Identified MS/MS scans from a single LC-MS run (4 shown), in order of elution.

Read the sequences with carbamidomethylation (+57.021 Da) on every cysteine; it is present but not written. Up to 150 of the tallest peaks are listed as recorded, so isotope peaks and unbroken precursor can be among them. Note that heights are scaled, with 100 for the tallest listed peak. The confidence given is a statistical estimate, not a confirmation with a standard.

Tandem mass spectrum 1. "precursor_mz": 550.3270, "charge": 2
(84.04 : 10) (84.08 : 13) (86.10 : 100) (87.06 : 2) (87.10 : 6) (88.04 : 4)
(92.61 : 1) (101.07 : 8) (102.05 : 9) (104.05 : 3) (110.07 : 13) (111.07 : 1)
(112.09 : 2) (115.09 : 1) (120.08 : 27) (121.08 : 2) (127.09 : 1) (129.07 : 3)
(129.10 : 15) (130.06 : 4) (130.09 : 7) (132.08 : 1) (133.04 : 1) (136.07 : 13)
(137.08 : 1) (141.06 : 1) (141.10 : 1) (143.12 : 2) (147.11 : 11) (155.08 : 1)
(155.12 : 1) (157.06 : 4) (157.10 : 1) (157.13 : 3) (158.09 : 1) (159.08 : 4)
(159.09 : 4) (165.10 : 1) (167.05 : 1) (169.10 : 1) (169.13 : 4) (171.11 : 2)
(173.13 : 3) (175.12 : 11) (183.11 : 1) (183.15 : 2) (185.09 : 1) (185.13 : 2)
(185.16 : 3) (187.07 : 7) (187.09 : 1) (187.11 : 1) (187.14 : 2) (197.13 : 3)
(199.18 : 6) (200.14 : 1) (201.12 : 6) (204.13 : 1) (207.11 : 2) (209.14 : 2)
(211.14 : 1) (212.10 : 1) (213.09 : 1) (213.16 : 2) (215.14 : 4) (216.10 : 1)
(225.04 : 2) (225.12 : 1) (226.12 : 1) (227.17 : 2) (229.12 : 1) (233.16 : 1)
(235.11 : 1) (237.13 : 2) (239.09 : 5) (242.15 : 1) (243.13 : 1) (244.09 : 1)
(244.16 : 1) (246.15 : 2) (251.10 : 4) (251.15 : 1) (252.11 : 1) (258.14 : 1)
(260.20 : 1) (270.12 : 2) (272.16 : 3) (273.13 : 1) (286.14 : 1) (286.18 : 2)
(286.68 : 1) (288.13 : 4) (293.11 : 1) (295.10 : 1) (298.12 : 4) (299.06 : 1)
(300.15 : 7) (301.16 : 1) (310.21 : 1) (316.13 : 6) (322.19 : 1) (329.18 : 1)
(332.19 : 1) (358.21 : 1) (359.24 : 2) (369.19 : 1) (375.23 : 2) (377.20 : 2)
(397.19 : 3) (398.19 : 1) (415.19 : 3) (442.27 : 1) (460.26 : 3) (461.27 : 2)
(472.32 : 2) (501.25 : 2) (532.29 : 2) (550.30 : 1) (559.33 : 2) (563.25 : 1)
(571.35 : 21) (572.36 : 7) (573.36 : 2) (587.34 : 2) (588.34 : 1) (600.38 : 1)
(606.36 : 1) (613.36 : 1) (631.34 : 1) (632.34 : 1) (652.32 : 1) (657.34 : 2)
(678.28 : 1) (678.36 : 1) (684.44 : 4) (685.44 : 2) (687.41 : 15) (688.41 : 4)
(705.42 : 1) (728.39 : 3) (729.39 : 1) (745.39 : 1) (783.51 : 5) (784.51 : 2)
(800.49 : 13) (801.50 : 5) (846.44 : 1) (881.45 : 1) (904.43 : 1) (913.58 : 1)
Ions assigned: 84.04 [imm Q-NH3], 86.10 [imm L/I], 87.10 [imm L/I isotope], 88.04 [a1], 101.07 [imm Q], 112.09 [imm R-NH3], 158.09 [y1-NH3], 159.08 [a2], 175.12 [y1], 187.07 [b2], 246.15 [y2], 272.16 [a3], 300.15 [b3], 301.16 [b3 isotope], 329.18 [int. ISQ], 359.24 [y3], 442.27 [int. IISQ], 472.32 [y4], 600.38 [y5], 687.41 [y6], 688.41 [y6 isotope], 800.49 [y7], 801.50 [y7 isotope], 913.58 [y8]
Best candidate: DAIISQLLAR (0.99)
Intensity explained: 37%; Precursor neutral mass: 1098.639 Da; Residues whose order the peaks leave open: D1-A2

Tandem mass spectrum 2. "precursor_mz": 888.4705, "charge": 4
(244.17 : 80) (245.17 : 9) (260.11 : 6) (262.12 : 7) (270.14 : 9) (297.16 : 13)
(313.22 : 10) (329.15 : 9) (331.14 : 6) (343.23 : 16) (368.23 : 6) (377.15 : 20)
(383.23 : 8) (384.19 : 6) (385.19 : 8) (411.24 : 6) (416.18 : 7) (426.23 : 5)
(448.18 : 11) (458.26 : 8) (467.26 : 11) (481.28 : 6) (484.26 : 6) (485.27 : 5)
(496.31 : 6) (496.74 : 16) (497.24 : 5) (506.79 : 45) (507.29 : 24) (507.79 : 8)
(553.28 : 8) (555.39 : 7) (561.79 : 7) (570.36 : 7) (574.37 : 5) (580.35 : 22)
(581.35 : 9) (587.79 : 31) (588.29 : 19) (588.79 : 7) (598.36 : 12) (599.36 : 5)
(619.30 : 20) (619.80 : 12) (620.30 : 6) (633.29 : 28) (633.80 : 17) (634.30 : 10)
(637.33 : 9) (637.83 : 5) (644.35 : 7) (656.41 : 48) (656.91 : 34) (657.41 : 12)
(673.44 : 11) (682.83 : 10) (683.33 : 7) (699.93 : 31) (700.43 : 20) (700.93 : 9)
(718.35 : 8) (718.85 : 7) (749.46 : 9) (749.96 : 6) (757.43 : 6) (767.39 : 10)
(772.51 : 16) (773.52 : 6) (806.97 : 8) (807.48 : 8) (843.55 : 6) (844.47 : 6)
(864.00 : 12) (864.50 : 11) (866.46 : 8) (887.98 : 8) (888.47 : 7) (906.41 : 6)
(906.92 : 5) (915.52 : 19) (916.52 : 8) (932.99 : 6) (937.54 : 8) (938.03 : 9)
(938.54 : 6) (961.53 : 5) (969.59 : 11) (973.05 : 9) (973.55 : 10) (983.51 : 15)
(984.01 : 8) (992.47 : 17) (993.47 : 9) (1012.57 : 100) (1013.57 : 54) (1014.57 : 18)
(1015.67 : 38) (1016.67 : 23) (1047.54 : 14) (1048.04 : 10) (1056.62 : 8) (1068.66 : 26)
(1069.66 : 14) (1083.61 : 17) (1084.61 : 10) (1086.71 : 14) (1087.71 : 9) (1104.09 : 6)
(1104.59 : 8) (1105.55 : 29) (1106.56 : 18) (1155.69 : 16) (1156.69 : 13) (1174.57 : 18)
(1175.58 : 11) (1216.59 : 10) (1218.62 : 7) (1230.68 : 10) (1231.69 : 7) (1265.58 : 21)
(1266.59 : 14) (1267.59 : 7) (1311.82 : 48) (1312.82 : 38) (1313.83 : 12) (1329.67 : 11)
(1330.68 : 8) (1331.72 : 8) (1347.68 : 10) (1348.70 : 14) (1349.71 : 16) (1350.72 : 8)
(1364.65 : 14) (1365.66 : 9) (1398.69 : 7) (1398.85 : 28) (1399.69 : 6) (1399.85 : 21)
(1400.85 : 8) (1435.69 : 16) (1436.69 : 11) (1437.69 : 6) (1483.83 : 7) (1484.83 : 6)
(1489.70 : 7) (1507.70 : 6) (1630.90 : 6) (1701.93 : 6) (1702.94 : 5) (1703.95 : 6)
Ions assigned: 244.17 [y2], 245.17 [y2 isotope], 270.14 [int. PAT], 297.16 [int. PQA], 329.15 [int. NDV], 331.14 [int. CVA], 343.23 [y3], 377.15 [int. FND], 383.23 [int. IPAT], 384.19 [int. SPQA], 416.18 [int. NDVS], 448.18 [int. AFND], 496.31 [int. PATLI], 507.29 [int. PQAPI], 555.39 [y5], 574.37 [int. PIHIL], 644.35 [int. PQAPIH], 656.41 [y12++], 656.91 [y12++ isotope], 657.41 [y12++ 2nd isotope], 673.44 [int. PIHILV], 699.93 [y13++], 700.43 [y13++ isotope], 700.93 [y13++ 2nd isotope], 749.46 [y14++], 749.96 [y14++ isotope], 806.97 [y15++], 807.48 [y15++ isotope], 864.00 [y16++], 864.50 [y16++ isotope], 888.47 [prec++++], 937.54 [y17++], 938.03 [y17++ isotope], 938.54 [y17++ 2nd isotope], 973.05 [y18++], 973.55 [y18++ isotope], 1015.67 [y9], 1016.67 [y9 isotope], 1086.71 [y10], 1087.71 [y10 isotope], 1216.59 [b11-H2O], 1311.82 [y12], 1312.82 [y12 isotope], 1313.83 [y12 2nd isotope], 1329.67 [b12-H2O], 1330.68 [b12-H2O isotope], 1347.68 [b12], 1398.85 [y13], 1399.85 [y13 isotope], 1400.85 [y13 2nd isotope], 1489.70 [b13-H2O], 1507.70 [b13]
Best candidate: EIPATLIHEDDLCVAFNDVSPQAPIHILVVPK (0.90)
Intensity explained: 40%; Precursor neutral mass: 3549.853 Da; Residues whose order the peaks leave open: E1-L12, P21-Q22, P24-I27, L28-V29, P31-K32

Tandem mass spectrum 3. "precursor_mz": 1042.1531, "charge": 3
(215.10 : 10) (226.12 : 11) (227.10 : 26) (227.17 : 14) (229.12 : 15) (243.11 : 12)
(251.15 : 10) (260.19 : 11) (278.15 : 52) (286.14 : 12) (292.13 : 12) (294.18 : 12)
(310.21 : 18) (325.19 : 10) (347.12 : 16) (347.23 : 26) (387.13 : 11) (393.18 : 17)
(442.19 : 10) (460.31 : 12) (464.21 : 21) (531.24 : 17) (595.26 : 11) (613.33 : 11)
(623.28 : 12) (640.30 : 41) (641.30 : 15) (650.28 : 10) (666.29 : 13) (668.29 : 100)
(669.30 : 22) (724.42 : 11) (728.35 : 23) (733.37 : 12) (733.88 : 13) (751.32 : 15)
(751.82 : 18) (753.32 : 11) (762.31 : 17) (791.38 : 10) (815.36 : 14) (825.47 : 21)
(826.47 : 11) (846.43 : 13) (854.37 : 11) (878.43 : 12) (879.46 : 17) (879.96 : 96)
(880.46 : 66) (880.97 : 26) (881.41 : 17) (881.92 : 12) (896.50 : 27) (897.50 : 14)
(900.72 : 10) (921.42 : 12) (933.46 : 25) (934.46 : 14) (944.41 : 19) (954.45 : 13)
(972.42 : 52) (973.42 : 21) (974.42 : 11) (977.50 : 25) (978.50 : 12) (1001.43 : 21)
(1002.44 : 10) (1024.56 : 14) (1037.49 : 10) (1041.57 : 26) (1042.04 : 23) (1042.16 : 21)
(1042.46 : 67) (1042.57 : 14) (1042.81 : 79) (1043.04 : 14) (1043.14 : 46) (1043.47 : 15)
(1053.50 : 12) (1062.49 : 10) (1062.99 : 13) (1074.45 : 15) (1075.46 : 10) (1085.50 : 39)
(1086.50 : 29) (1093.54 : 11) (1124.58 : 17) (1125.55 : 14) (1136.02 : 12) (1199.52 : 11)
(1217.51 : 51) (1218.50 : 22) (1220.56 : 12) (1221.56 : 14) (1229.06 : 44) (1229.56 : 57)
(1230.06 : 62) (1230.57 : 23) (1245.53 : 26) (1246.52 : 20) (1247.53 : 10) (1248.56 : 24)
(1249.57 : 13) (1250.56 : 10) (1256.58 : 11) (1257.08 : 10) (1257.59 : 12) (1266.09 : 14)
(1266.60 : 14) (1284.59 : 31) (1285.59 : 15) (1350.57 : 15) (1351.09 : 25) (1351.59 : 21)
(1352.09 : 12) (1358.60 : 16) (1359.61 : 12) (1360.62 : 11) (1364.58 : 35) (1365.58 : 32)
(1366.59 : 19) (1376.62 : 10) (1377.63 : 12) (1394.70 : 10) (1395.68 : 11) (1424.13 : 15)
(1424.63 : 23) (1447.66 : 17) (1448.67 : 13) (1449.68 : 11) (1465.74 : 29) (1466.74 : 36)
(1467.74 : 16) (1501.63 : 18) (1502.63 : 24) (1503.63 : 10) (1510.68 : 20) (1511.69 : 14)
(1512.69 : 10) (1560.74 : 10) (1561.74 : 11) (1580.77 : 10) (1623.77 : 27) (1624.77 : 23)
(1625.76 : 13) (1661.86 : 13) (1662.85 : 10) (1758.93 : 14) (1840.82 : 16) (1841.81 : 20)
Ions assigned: 278.15 [y2], 286.14 [int. GDL], 310.21 [int. PLV], 347.12 [b4], 387.13 [int. CPE], 393.18 [y3], 442.19 [b5-H2O], 464.21 [y4], 531.24 [b6], 595.26 [y5], 640.30 [a7], 641.30 [a7 isotope], 650.28 [b7-H2O], 666.29 [y6], 668.29 [b7], 669.30 [b7 isotope], 751.32 [y13++], 751.82 [y13++ isotope], 753.32 [y7], 854.37 [y8], 878.43 [b9], 954.45 [b17++], 977.50 [b10], 978.50 [b10 isotope], 1001.43 [y9], 1062.49 [b19++], 1062.99 [b19++ isotope], 1074.45 [y18++], 1136.02 [b20++], 1217.51 [y11], 1218.50 [y11 isotope], 1229.06 [y21++], 1229.56 [y21++ isotope], 1230.06 [y21++ 2nd isotope], 1230.57 [y21++ 3rd isotope], 1256.58 [b23-H2O++], 1257.08 [b23-H2O++ isotope], 1284.59 [b12], 1285.59 [b12 isotope], 1364.58 [y12], 1365.58 [y12 isotope], 1366.59 [y12 2nd isotope], 1424.13 [b26++], 1424.63 [b26++ isotope], 1501.63 [y13], 1502.63 [y13 isotope], 1503.63 [y13 2nd isotope], 1510.68 [b14], 1511.69 [b14 isotope], 1512.69 [b14 2nd isotope], 1623.77 [b15], 1624.77 [b15 isotope], 1625.76 [b15 2nd isotope], 1840.82 [y16], 1841.81 [y16 isotope]
Best candidate: SSGDLAHPLVFCPELHFSEFTSAMADMK (0.90)
Intensity explained: 41%; Precursor neutral mass: 3123.437 Da; Residues whose order the peaks leave open: S1-D4, L5-A6, P8-L9, F11-C12, P13-E14, S18-E19, M27-K28

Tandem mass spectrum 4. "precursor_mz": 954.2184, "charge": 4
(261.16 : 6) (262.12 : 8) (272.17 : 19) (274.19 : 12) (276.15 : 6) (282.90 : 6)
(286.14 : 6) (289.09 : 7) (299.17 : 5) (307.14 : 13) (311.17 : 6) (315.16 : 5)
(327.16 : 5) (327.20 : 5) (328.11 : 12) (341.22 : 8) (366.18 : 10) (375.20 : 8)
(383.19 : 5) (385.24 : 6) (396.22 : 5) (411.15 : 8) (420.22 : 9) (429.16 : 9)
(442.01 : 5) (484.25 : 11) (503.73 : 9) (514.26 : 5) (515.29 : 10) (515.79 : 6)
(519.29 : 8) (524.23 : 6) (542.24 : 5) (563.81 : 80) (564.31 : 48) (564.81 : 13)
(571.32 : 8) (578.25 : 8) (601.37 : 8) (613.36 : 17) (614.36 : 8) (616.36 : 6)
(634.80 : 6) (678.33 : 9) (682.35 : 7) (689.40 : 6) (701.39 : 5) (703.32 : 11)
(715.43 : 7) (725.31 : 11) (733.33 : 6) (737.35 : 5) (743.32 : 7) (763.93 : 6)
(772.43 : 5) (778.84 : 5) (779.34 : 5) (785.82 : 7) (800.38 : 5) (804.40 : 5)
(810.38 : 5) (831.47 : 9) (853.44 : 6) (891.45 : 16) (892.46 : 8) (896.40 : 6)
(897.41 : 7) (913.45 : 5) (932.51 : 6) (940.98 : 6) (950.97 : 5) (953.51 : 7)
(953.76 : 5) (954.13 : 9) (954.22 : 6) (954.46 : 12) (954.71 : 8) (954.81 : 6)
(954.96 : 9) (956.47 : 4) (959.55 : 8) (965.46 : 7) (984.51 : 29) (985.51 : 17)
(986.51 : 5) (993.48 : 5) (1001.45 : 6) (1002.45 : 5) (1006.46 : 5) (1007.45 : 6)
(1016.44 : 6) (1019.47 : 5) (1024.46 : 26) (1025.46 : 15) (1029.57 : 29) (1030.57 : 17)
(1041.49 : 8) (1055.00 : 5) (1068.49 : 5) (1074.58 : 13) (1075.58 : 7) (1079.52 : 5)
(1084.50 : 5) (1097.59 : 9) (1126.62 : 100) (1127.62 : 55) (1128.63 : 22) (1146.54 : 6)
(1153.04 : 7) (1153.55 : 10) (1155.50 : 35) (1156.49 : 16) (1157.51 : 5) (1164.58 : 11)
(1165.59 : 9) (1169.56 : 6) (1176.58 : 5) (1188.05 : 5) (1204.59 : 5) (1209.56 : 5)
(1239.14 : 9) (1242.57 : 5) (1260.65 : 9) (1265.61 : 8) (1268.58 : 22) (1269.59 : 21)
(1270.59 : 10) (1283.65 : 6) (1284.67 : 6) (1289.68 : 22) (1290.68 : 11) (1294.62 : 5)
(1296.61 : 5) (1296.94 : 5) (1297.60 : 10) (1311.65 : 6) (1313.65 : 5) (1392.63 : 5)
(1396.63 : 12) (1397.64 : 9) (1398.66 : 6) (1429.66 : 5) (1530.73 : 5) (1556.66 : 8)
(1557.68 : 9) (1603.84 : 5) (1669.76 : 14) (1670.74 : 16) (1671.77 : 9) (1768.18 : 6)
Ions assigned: 274.19 [y2], 289.09 [int. QC], 315.16 [int. INS], 328.11 [int. PDD], 429.16 [int. PDDT], 503.73 [b8-H2O++], 515.29 [y9++], 515.79 [y9++ isotope], 542.24 [int. PDDTI], 563.81 [y10++], 564.31 [y10++ isotope], 564.81 [y10++ 2nd isotope], 578.25 [b9++], 613.36 [y5], 614.36 [y5 isotope], 634.80 [b10++], 678.33 [b5], 778.84 [b12++], 779.34 [b12++ isotope], 831.47 [y7], 896.40 [b7], 897.41 [b7 isotope], 932.51 [y8], 1006.46 [b8-H2O], 1007.45 [b8-H2O isotope], 1024.46 [b8], 1025.46 [b8 isotope], 1029.57 [y9], 1030.57 [y9 isotope], 1126.62 [y10], 1127.62 [y10 isotope], 1128.63 [y10 2nd isotope], 1155.50 [b9], 1156.49 [b9 isotope], 1268.58 [b10], 1269.59 [b10 isotope], 1270.59 [b10 2nd isotope], 1289.68 [y11], 1290.68 [y11 isotope], 1396.63 [b11], 1397.64 [b11 isotope], 1556.66 [b12], 1557.68 [b12 isotope], 1603.84 [y14], 1669.76 [b13]
Best candidate: (ac)-AQWIHMSQMIQCLPDDTINSLYPPTAFPIEVR (0.99)
Intensity explained: 50%; Precursor neutral mass: 3812.844 Da; Residues whose order the peaks leave open: A1-H5, M6-S7, P14-I18, N19-L21, A26-F27, P28-E30, V31-R32

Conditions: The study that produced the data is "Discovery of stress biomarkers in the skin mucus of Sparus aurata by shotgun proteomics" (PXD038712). The specimen is from Sparus aurata. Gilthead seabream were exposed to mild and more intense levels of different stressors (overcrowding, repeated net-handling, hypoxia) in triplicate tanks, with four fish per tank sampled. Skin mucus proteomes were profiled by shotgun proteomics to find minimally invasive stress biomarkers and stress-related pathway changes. Enzyme used for proteolysis: trypsin. MS/MS acquired on Q Exactive.